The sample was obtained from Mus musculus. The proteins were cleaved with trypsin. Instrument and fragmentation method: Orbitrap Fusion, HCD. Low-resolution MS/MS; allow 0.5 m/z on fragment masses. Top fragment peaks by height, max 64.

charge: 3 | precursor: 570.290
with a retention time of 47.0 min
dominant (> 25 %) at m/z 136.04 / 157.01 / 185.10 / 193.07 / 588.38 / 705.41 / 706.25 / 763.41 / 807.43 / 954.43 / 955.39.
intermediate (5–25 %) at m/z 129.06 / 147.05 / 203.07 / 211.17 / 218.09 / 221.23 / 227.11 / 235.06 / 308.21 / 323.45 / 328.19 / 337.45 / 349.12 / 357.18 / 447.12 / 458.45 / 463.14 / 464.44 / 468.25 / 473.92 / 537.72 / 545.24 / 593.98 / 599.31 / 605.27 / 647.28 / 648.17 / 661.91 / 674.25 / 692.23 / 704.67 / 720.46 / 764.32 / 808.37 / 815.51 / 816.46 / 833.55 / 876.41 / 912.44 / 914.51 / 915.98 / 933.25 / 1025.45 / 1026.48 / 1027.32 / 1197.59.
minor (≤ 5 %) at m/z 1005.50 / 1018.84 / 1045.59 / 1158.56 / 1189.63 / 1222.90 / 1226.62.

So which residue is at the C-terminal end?
Lysine, written K.

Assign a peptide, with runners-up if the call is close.
1. KEYSPSALQLENMAK (confident)

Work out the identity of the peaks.
y6+: 705.41
b5-NH3+: 588.38
b7+: 763.41
y6+ M+1: 706.25
Y immonium: 136.04
y1-H2O+: 129.06
b7+ M+1: 764.32
b8+: 876.41
b6+: 692.23
b6-H2O+: 674.25
y1+: 147.05
y7+: 833.55
b5+: 605.27
y4+: 463.14
y8++: 473.92
y2+: 218.09
b3++: 211.17
y3+: 349.12

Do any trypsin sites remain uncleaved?
Total missed: 1 (after K1).

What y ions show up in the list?
y1, y2, y3, y4, y6, y7 and y8.

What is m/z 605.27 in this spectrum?
The ion observed at m/z 605.27 is b5+. It represents the first 5 residues (KEYSP), charge 1+.

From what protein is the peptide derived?
FYVE and coiled-coil domain-containing protein 1 (Fyco1, Q8VDC1), residues 326 to 340.